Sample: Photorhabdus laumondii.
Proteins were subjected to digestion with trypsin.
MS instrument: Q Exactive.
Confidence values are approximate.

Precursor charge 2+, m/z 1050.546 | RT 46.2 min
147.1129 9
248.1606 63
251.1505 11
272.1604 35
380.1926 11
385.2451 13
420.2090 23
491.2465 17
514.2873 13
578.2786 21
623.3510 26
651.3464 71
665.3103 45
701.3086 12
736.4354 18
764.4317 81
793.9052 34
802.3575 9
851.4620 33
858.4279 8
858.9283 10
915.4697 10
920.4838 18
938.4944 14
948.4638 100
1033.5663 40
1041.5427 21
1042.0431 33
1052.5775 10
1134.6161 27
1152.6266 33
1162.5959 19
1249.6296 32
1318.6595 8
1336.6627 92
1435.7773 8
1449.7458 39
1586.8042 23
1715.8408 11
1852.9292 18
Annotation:
147.1129,y1 +K
248.1606,y2 +T
420.2090,y4 +GD
491.2465,y5 +A
578.2786,y6 +S
665.3103,y7 +S
948.4638,y10 +PSV
1162.5959,y12 +IT
1449.7458,y15 +LSS
1586.8042,y16 +H
793.9052,y16^2
1715.8408,y17 +E
858.4279,y17^2
272.1604,b3 +SAL
385.2451,b4 +L
514.2873,b5 +E
651.3464,b6 +H
764.4317,b7 +L
851.4620,b8 +S
938.4944,b9 +S
1152.6266,b11 +IT
1435.7773,b14 +PSV
1852.9292,b19
920.4838,b9-18
1033.5663,b10-18
1134.6161,b11-18
623.3510,a6
736.4354,a7
1041.5427,p-18^2
251.1505,internal HL
380.1926,internal LEH
858.9283,y17^2 M+1
1042.0431,p-18^2 M+1
Candidate sequences:
- SALLEHLSSITPSVSSAGDTK (almost certain, 99%)
Calculated mass: 2099.0746 Da; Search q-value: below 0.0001; Protein: Polyketide synthase (GPY51_15770, A0A6L9JRD0); Observed mass: 2099.077 Da; Residues whose order the peaks leave open: S1-L3, I10-T11, P12-V14, G18-D19